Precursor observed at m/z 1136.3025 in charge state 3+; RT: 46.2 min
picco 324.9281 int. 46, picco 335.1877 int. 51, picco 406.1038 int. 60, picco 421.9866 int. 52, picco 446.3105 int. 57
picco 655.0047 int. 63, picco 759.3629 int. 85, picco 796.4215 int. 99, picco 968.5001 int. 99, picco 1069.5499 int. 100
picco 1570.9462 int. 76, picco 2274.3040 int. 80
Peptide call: VESMNVVPFIDIMLVLLVIVLTTASFVQTSK
Match confidence: 0.60
Alternative assignments: other, probability 0.40
Peak assignments:
335.1877 → y3
759.3629 → b7
796.4215 → y7
968.5001 → y9
1069.5499 → y10
2274.3040 → y21-NH3

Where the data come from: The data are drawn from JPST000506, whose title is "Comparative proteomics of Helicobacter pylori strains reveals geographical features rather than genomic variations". Recorded for this sample: organism: Helicobacter pylori. Digest: trypsin.